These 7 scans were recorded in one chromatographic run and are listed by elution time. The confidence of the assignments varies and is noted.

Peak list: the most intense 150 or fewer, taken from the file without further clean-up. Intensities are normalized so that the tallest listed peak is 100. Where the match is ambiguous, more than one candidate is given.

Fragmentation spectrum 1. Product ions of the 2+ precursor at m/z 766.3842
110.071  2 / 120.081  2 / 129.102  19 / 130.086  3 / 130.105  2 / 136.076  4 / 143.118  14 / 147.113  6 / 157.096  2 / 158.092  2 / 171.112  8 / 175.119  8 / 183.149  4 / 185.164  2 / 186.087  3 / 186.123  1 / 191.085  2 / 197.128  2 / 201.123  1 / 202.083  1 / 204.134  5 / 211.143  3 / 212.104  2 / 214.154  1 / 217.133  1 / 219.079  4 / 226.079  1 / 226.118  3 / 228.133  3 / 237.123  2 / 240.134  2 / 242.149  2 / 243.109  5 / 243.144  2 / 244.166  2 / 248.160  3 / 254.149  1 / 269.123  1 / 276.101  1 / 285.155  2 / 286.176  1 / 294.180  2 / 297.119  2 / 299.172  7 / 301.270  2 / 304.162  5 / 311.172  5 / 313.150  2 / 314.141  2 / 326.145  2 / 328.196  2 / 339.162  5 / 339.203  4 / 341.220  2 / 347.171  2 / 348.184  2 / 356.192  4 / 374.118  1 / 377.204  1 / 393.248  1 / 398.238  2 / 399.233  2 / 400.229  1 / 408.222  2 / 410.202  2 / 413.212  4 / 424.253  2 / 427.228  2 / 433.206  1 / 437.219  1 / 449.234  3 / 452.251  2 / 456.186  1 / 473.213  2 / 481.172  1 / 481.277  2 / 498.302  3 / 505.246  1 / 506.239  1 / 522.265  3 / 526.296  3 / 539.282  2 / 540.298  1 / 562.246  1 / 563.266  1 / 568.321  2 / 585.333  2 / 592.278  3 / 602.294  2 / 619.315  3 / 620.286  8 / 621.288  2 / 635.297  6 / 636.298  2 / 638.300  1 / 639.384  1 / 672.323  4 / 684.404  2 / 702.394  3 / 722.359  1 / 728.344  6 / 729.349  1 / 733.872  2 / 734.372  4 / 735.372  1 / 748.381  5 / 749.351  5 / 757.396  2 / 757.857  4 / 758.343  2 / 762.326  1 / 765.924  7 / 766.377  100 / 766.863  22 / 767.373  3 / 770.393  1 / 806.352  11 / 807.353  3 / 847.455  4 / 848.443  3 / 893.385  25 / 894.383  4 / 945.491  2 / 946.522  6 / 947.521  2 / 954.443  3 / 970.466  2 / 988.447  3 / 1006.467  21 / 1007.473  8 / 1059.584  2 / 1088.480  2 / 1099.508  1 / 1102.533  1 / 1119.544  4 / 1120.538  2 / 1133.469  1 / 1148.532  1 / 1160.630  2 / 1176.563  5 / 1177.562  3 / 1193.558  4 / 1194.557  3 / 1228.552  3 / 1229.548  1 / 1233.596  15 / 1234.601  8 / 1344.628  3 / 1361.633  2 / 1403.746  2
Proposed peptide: AVQGGILSGEGGEETK (prob. 99%)
Elemental formula: C63H106N18O26
Explained intensity: 56%
Precursor neutral mass: 1530.754 Da
Order taken from the database: A1-V2, G9-E10
Annotated peaks: 147.11 y1 | 248.16 y2 | 377.20 y3 | 506.24 y4 | 563.27 y5 | 620.29 y6 | 806.35 y8 | 893.39 y9 | 1006.47 y10 | 1119.54 y11 | 1176.56 y12 | 1233.60 y13 | 1361.63 y14 | 171.11 b2 | 299.17 b3 | 356.19 b4 | 413.21 b5 | 526.30 b6 | 639.38 b7 | 129.10 y1-H2O | 130.09 y1-NH3 | 988.45 y10-H2O | 1102.53 y11-NH3 | 1344.63 y14-NH3 | 672.32 y14-H2O^2+ | 722.36 y15-NH3^2+ | 339.16 b4-NH3 | 143.12 a2 | 328.20 a4 | 498.30 a6 | 757.86 precursor-NH3^2+ | 766.38 precursor^2+ | 158.09 int(QG-CO) | 186.09 int(QG) | 201.12 int(LS) | 228.13 int(VQ) | 243.11 int(QGG) | 285.16 int(VQG) | 341.22 int(GGIL) | 130.11 y1-H2O isotope | 621.29 y6 isotope | 807.35 y8 isotope | 894.38 y9 isotope | 1007.47 y10 isotope | 1120.54 y11 isotope | 1177.56 y12 isotope | 1234.60 y13 isotope

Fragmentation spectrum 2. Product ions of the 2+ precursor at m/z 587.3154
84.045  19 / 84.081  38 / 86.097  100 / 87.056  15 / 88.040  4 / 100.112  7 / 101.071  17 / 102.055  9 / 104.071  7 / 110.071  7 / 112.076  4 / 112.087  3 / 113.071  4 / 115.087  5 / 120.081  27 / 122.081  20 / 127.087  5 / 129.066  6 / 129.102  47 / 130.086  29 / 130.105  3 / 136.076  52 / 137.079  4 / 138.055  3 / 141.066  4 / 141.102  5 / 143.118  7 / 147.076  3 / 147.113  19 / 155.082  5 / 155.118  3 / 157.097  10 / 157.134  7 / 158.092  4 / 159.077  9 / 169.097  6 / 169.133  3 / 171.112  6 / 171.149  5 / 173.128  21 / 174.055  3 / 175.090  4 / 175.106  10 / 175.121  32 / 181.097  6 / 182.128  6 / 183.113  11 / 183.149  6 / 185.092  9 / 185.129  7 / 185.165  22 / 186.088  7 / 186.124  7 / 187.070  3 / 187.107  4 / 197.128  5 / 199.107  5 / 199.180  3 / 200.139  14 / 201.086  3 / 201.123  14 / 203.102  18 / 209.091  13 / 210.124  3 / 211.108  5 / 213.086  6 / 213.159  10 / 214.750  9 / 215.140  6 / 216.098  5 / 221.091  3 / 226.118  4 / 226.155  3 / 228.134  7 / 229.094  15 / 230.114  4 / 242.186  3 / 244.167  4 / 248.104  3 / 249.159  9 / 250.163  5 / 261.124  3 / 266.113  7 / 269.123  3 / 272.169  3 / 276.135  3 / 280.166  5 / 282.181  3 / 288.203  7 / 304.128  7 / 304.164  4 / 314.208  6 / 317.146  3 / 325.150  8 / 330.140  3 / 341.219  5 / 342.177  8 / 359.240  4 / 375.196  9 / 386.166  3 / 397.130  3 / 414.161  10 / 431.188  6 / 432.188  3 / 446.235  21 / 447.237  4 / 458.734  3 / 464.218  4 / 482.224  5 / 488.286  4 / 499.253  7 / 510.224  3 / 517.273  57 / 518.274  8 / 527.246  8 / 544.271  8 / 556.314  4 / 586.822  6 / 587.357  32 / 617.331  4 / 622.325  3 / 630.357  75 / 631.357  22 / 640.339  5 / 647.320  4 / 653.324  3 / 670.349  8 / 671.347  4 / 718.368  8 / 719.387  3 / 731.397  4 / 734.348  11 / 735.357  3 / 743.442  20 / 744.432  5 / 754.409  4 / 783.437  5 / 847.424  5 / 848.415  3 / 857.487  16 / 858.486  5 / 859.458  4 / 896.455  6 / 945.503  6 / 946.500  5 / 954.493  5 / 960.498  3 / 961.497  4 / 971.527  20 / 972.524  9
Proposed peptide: QVNLTEAEIR isolated at M+1 (prob. 65%)
Precursor neutral mass: 1172.616 Da (M+1 peak)
Annotated peaks: 175.12 y1 | 288.20 y2 | 488.29 y4 | 617.33 y5 | 718.37 y6 | 945.50 y8 | 228.13 b2 | 342.18 b3 | 556.31 b5 | 158.09 y1-NH3 | 210.12 b2-H2O | 211.11 b2-NH3 | 325.15 b3-NH3 | 101.07 a1 | 200.14 a2 | 586.82 precursor^2+ | 84.05 immonium E-H2O | 86.10 immonium L/I | 87.06 immonium N | 102.06 immonium E | 112.09 immonium R-NH3 | 946.50 y8 isotope

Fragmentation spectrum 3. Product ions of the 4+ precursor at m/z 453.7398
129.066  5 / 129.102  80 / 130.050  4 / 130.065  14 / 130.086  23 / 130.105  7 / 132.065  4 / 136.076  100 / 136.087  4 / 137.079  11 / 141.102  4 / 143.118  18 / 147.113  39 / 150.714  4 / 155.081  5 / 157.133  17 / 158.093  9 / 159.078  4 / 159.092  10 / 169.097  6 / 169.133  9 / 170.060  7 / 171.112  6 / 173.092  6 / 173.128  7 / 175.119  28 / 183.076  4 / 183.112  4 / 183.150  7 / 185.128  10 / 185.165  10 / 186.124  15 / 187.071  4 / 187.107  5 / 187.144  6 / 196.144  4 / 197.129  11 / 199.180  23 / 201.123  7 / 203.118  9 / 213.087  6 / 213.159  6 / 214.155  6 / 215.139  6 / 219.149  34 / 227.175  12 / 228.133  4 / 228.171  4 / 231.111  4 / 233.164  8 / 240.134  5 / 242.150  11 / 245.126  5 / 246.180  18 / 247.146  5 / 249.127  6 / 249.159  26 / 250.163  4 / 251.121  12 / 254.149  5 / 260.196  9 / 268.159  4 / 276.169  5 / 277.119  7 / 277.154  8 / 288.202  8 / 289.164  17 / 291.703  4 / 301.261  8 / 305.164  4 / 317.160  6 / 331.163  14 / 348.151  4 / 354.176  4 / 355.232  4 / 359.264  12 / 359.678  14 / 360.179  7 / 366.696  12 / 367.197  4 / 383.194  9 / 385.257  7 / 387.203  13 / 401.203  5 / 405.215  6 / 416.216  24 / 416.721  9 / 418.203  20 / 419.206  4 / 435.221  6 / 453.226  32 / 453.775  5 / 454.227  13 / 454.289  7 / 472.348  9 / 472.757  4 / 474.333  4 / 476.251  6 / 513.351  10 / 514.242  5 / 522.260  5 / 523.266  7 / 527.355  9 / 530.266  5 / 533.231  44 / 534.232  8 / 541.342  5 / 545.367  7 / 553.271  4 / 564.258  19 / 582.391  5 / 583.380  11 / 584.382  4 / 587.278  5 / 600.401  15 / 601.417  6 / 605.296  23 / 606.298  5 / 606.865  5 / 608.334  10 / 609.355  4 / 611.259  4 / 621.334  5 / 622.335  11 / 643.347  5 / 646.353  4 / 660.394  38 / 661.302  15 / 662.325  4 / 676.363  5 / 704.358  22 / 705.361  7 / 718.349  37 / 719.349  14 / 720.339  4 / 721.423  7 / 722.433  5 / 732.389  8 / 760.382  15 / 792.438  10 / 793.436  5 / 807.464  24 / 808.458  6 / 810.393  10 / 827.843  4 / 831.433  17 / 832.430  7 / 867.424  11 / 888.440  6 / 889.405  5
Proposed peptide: KFEAEVYILGKDEGGR isolated at M+1 (prob. 99%)
Elemental formula: C81H127N21O26
Explained intensity: 31%
Precursor neutral mass: 1810.930 Da (M+1 peak)
Order taken from the database: K1-F2
Annotated peaks: 175.12 y1 | 289.16 y3 | 418.20 y4 | 533.23 y5 | 331.16 y6^2+ | 718.35 y7 | 359.68 y7^2+ | 831.43 y8 | 416.22 y8^2+ | 472.76 y9^2+ | 276.17 b2 | 405.22 b3 | 476.25 b4 | 605.30 b5 | 704.36 b6 | 867.42 b7 | 158.09 y1-NH3 | 387.20 b3-H2O | 587.28 b5-H2O | 810.39 b15-NH3^2+ | 676.36 a6 | 136.08 immonium Y | 137.08 immonium Y isotope | 360.18 y7^2+ isotope | 416.72 y8^2+ isotope | 419.21 y4 isotope | 534.23 y5 isotope | 606.30 b5 isotope | 705.36 b6 isotope | 719.35 y7 isotope | 832.43 y8 isotope

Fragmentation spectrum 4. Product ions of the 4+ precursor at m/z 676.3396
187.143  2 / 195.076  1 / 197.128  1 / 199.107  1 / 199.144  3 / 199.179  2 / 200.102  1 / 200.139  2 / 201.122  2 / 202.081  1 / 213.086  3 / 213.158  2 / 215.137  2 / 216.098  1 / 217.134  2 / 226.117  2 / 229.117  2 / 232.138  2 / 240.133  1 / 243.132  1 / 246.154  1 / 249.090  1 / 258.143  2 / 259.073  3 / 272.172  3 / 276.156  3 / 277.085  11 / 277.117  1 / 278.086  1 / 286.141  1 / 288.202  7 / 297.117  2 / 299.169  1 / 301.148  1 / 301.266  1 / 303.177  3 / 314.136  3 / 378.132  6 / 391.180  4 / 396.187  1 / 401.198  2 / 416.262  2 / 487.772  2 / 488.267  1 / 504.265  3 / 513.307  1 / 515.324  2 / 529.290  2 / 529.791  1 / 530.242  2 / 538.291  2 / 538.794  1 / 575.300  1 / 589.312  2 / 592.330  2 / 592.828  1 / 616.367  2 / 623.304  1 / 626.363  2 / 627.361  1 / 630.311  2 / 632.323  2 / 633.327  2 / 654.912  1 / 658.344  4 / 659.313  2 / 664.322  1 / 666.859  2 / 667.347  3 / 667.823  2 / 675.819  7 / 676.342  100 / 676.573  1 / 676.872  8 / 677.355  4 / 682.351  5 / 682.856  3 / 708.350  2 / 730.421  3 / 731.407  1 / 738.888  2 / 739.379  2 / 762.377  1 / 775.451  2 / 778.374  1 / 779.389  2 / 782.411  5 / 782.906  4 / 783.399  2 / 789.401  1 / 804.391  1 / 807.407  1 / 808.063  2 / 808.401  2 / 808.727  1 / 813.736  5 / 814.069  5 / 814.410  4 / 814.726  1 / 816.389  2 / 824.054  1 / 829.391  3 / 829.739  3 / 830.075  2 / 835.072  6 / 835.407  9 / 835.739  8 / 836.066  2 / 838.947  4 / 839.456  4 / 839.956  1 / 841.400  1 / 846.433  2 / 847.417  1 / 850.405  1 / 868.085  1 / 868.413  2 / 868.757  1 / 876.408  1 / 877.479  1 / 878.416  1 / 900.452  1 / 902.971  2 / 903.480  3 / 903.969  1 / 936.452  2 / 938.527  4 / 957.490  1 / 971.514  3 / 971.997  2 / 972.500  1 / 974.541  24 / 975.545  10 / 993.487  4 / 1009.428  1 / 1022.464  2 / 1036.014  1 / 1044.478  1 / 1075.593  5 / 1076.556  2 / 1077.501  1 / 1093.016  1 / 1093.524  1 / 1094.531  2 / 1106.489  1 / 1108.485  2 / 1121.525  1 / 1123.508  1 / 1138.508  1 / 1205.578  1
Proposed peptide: VVGNM(ox)NEHQLSIGETTFTGRPELR isolated at M+1 (prob. 95%)
Elemental formula: C114H185N35O39S
Explained intensity: 18%
Precursor neutral mass: 2701.329 Da (M+1 peak)
Order taken from the database: G3-N6, G13-E14, F17-R20, L23-R24
Annotated peaks: 288.20 y2 | 488.27 y8^2+ | 589.31 y10^2+ | 682.35 y12^2+ | 738.89 y13^2+ | 782.41 y14^2+ | 838.95 y15^2+ | 902.97 y16^2+ | 971.51 y17^2+ | 1036.01 y18^2+ | 835.07 y22^3+ | 868.09 y23^3+ | 199.14 b2 | 1138.51 b10 | 1094.53 b20^2+ | 762.38 b21^3+ | 1121.53 b10-NH3 | 804.39 b15-H2O^2+ | 682.86 y12^2+ isotope | 782.91 y14^2+ isotope | 835.41 y22^3+ isotope | 835.74 y22^3+ 2nd isotope | 836.07 y22^3+ 3rd isotope | 839.46 y15^2+ isotope | 839.96 y15^2+ 2nd isotope | 868.41 y23^3+ isotope | 903.48 y16^2+ isotope

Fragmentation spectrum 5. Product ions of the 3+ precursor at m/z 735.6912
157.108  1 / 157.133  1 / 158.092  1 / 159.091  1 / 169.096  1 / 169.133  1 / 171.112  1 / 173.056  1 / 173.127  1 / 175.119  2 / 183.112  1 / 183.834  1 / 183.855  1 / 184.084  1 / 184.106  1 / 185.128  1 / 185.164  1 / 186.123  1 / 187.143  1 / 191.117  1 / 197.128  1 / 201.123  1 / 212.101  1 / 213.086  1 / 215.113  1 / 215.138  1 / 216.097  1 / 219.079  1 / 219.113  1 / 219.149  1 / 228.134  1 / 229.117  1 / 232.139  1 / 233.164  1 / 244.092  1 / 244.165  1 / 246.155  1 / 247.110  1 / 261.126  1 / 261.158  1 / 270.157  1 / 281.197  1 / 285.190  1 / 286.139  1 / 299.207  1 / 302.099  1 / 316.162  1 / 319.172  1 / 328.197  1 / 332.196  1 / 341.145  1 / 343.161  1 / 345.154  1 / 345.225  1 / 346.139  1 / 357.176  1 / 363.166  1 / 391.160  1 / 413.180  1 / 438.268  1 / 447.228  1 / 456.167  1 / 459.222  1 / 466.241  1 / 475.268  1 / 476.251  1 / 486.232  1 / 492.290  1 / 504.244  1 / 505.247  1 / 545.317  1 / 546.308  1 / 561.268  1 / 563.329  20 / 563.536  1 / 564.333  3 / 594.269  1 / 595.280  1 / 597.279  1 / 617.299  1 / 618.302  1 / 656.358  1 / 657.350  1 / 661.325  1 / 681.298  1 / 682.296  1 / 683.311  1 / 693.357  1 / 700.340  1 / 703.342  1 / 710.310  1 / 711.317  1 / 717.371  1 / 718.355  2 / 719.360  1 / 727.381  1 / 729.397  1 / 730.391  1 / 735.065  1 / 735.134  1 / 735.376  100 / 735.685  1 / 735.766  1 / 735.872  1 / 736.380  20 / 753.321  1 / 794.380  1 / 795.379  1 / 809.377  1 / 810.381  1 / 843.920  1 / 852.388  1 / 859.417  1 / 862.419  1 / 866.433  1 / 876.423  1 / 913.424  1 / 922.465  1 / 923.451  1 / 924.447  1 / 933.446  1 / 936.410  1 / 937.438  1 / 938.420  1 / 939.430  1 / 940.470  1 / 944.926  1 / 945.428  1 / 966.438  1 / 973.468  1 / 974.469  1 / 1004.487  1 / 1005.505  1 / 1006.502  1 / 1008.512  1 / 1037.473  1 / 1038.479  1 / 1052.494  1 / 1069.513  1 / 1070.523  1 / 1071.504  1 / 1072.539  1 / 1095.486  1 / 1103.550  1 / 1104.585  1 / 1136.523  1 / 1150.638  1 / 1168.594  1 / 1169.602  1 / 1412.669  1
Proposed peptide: GKIW(ox)LDPNEVNEISM(ox)ANSR (prob. 70%)
Precursor neutral mass: 2204.052 Da
Annotated peaks: 175.12 y1 | 447.23 y4 | 594.27 y5 | 681.30 y6 | 794.38 y7 | 1037.47 y9 | 1136.52 y10 | 186.12 b2 | 299.21 b3 | 729.40 b6 | 940.47 b8 | 1069.51 b9 | 1168.59 b10 | 157.11 y1-H2O | 158.09 y1-NH3 | 215.11 y4-H2O^2+ | 617.30 y6-CH4SO | 973.47 y9-CH4SO | 1072.54 y10-CH4SO | 1412.67 y13-CH4SO | 944.93 y16-H2O^2+ | 169.10 b2-NH3 | 281.20 b3-H2O | 922.47 b8-H2O | 923.45 b8-NH3 | 1052.49 b9-NH3 | 735.69 precursor^3+ | 159.09 immonium W | 618.30 y6-CH4SO isotope | 682.30 y6 isotope | 795.38 y7 isotope | 924.45 b8-NH3 isotope | 945.43 y16-H2O^2+ isotope | 974.47 y9-CH4SO isotope | 1038.48 y9 isotope | 1070.52 b9 isotope | 1169.60 b10 isotope

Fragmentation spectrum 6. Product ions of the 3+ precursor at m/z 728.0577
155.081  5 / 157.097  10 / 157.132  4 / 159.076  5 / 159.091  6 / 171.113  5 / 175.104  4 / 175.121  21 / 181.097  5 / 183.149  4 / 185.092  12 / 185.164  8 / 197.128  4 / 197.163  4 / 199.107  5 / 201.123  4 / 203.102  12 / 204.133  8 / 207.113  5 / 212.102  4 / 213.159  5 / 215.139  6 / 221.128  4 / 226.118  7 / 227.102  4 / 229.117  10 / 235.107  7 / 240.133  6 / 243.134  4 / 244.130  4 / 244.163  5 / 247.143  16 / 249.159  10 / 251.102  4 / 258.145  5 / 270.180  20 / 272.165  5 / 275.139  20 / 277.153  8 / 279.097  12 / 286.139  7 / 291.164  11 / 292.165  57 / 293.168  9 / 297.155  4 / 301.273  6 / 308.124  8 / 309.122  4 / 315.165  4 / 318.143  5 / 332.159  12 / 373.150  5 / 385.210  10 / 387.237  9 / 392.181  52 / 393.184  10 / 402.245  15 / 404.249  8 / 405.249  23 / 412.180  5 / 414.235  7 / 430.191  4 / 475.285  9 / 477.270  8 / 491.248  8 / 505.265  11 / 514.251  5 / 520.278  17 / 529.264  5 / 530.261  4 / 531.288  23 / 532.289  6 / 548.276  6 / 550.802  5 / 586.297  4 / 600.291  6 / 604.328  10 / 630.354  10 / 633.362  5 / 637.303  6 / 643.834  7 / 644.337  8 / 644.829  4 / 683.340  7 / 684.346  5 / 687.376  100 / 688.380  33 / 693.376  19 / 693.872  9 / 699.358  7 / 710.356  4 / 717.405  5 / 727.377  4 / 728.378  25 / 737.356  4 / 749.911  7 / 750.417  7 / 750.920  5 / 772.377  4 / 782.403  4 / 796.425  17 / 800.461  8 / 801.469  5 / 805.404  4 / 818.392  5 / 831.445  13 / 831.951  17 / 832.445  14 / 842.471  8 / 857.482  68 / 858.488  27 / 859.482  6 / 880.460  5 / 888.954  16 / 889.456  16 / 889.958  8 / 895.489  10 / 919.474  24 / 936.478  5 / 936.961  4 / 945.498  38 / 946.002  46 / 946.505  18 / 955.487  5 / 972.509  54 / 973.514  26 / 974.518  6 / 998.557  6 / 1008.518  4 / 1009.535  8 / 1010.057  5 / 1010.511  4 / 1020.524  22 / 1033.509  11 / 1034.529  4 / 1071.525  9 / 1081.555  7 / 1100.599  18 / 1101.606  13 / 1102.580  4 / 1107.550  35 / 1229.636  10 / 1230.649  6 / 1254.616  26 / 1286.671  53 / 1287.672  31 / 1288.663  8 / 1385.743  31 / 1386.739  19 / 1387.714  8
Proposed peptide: YKLN(deam)YIVGEKDGIGVENLR isolated at M+1 (prob. 90%)
Elemental formula: C98H157N25O31
Explained intensity: 69%
Precursor neutral mass: 2181.151 Da (M+1 peak)
Order taken from the database: N17-L18
Annotated peaks: 175.12 y1 | 402.25 y3 | 531.29 y4 | 630.35 y5 | 687.38 y6 | 800.46 y7 | 857.48 y8 | 972.51 y9 | 1100.60 y10 | 550.80 y10^2+ | 1229.64 y11 | 1286.67 y12 | 643.83 y12^2+ | 1385.74 y13 | 693.38 y13^2+ | 749.91 y14^2+ | 831.45 y15^2+ | 888.95 y16^2+ | 945.50 y17^2+ | 1009.54 y18^2+ | 292.17 b2 | 405.25 b3 | 520.28 b4 | 683.34 b5 | 796.43 b6 | 895.49 b7 | 1081.56 b9 | 955.49 y9-NH3 | 275.14 b2-NH3 | 387.24 b3-H2O | 157.10 int(VG) | 171.11 int(GI) | 185.16 int(IV-CO) | 201.12 int(LN(deam)-CO) | 213.16 int(IV) | 229.12 int(LN(deam)) | 240.13 int(EK-H2O) | 244.13 int(KD) | 249.16 int(YI-CO) | 251.10 int(N(deam)Y-CO) | 258.15 int(EK) | 270.18 int(IVG) | 277.15 int(YI) | 279.10 int(N(deam)Y) | 286.14 int(VGE) | 297.16 int(GEK-H2O) | 315.17 int(GEK) | 392.18 int(LN(deam)Y) | 414.24 int(VGEK) | 430.19 int(GEKD) | 491.25 int(N(deam)YIV) | 505.27 int(LN(deam)YI) | 293.17 b2 isotope | 393.18 int(LN(deam)Y) isotope | 532.29 y4 isotope | 644.34 y12^2+ isotope | 684.35 b5 isotope | 688.38 y6 isotope | 693.87 y13^2+ isotope | 750.42 y14^2+ isotope | 750.92 y14^2+ 2nd isotope | 801.47 y7 isotope | 831.95 y15^2+ isotope | 832.45 y15^2+ 2nd isotope | 858.49 y8 isotope | 889.46 y16^2+ isotope | 889.96 y16^2+ 2nd isotope | 946.00 y17^2+ isotope | 946.51 y17^2+ 2nd isotope | 973.51 y9 isotope | 974.52 y9 2nd isotope | 1101.61 y10 isotope | 1230.65 y11 isotope | 1287.67 y12 isotope | 1386.74 y13 isotope

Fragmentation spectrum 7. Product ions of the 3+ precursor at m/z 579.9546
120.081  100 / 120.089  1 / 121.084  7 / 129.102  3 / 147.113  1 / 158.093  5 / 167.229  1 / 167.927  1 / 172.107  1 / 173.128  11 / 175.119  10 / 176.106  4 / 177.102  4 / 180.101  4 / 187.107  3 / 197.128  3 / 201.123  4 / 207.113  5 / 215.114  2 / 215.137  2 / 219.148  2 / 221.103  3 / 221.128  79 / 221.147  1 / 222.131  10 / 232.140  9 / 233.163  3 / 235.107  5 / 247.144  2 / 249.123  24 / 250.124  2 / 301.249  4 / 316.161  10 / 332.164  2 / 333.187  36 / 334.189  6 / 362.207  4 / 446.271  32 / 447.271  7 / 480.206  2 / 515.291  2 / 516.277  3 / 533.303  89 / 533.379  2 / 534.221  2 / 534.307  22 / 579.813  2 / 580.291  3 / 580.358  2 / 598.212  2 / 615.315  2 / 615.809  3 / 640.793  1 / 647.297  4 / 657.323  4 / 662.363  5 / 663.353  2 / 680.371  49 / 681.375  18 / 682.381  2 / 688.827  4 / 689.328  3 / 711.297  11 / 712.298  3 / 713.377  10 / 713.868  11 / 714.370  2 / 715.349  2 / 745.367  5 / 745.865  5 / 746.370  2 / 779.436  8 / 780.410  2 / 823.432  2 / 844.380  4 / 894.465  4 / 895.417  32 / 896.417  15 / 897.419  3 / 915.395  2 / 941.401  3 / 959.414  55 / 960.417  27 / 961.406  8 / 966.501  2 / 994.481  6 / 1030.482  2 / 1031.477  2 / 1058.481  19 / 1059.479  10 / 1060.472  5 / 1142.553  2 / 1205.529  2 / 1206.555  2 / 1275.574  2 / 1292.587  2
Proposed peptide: TFLM(ox)AIEDVFSITGR with a sodium ion in place of a proton (+21.982 Da) (unlocalised) (prob. 90%)
Precursor neutral mass: 1736.842 Da
Annotated peaks: 175.12 y1 | 232.14 y2 | 333.19 y3 | 446.27 y4 | 533.30 y5 | 680.37 y6 | 779.44 y7 | 894.47 y8 | 615.32 y11^2+ | 688.83 y12^2+ | 745.37 y13^2+ | 249.12 b2 | 362.21 b3 | 844.38 b7 | 959.41 b8 | 1058.48 b9 | 1292.59 b11 | 158.09 y1-NH3 | 215.11 y2-NH3 | 316.16 y3-NH3 | 515.29 y5-H2O | 516.28 y5-NH3 | 662.36 y6-H2O | 895.42 b8-CH4SO | 941.40 b8-H2O | 994.48 b9-CH4SO | 221.13 a2 | 1030.48 a9 | 173.13 int(SI-CO) | 197.13 int(IT-H2O) | 201.12 int(SI) | 207.11 int(FS-CO) | 215.14 int(IT) | 219.15 int(VF-CO) | 235.11 int(FS) | 247.14 int(VF) | 332.16 int(LM(ox)A) | 120.08 immonium F | 121.08 immonium F isotope | 222.13 a2 isotope | 250.12 b2 isotope | 334.19 y3 isotope | 447.27 y4 isotope | 534.31 y5 isotope | 681.38 y6 isotope | 682.38 y6 2nd isotope | 689.33 y12^2+ isotope | 745.87 y13^2+ isotope | 746.37 y13^2+ 2nd isotope | 896.42 b8-CH4SO isotope | 897.42 b8-CH4SO 2nd isotope | 960.42 b8 isotope | 1031.48 a9 isotope | 1059.48 b9 isotope

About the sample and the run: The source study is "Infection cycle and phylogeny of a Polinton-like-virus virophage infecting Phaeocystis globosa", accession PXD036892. Recorded for this sample: method: Q Exactive HF. The protein sample was treated with trypsin for digestion. Dissociation method: HCD.